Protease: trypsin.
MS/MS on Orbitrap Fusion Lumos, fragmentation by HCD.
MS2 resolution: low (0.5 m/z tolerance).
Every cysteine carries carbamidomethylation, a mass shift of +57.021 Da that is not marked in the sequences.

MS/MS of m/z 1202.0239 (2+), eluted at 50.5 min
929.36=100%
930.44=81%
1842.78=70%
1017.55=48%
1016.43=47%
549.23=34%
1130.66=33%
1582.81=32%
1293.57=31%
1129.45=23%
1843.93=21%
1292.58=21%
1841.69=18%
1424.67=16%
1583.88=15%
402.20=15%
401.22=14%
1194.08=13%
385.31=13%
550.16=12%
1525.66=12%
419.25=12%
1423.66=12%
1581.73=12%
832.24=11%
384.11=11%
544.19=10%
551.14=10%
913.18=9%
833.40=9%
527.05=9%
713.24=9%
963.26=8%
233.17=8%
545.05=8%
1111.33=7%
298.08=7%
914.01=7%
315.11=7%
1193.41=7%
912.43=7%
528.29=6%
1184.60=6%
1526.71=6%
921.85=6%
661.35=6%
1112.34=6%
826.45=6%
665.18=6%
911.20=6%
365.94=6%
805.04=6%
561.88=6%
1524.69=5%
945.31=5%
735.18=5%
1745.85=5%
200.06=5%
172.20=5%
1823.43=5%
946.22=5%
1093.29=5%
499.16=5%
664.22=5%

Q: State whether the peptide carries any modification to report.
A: No modification to report.

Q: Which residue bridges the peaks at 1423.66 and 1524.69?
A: Here the gap is 101.03, a match for threonine (T) with its residue mass of 101.05.

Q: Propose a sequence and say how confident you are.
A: QADSCPYGTMYLSPPADTSWR 99%

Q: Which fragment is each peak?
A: 549.23 [y4], 664.22 [y5], 735.18 [y6], 832.24 [y7], 929.36 [y8], 1016.43 [y9], 1129.45 [y10], 1292.58 [y11], 1423.66 [y12], 1524.69 [y13], 1581.73 [y14], 1841.69 [y16], 921.85 [y16++], 200.06 [b2], 315.11 [b3], 402.20 [b4], 1111.33 [b10], 298.08 [b3-NH3], 384.11 [b4-H2O], 544.19 [b5-H2O], 963.26 [b9-NH3], 1093.29 [b10-H2O], 172.20 [a2], 550.16 [y4 iso1], 1112.34 [b10 iso1]

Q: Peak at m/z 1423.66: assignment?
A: The peak at m/z 1423.66 belongs to y12, i.e. the last 12 residues (MYLSPPADTSWR), charge 1+.

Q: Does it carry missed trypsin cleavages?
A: It has none.

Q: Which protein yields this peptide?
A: CREB-regulated transcription coactivator 1 (CRTC1, Q6UUV9, Homo sapiens), residues 127 to 147.

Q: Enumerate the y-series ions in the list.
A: y4, y5, y6, y7, y8, y9, y10, y11, y12, y13, y14 and y16.